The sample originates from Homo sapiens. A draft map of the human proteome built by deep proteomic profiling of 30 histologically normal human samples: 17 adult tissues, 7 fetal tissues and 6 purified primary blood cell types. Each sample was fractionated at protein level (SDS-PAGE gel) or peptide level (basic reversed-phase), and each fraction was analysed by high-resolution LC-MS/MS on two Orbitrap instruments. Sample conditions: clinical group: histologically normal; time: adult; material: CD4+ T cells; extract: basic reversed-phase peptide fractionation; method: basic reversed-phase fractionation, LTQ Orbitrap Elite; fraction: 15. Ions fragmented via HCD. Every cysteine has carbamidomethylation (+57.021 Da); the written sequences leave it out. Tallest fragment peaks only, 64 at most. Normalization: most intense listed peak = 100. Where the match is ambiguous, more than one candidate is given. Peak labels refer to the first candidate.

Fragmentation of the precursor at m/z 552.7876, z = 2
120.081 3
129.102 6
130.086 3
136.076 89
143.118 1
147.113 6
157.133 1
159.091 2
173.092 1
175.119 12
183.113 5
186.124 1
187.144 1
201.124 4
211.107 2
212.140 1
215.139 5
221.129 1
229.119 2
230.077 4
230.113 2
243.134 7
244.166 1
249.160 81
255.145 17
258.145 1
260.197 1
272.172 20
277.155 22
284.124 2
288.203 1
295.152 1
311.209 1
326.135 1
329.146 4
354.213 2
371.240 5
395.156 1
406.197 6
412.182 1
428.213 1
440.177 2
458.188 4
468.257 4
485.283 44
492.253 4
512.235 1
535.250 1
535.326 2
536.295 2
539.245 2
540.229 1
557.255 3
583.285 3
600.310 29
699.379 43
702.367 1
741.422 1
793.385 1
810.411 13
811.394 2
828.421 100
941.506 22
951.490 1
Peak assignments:
  175.119 y1
  272.172 y2
  371.240 y3
  485.283 y4
  600.310 y5
  699.379 y6
  828.421 y7
  941.506 y8
  277.155 b2
  406.197 b3
  255.145 y2-NH3
  354.213 y3-NH3
  468.257 y4-NH3
  583.285 y5-NH3
  810.411 y7-H2O
  811.394 y7-NH3
  249.160 a2
  201.124 EV-CO internal
  211.107 EV-H2O internal
  215.139 LE-CO internal
  229.119 EV internal
  230.077 DN internal
  243.134 LE internal
  329.146 VDN internal
  428.213 VDNV internal
  458.188 EVDN internal
  136.076 imm Y
Leading candidate: YLEVDNVPR [0.99]
Calculated monoisotopic mass: 1103.5611 Da; Mass error: -0.4 ppm; Backbone bonds with an ion: 8 of 8; From protein: Diacylglycerol kinase alpha (DGKA, P23743); Residues: 60-68; Measured neutral mass: 1103.561 Da; Residues whose order the peaks leave open: none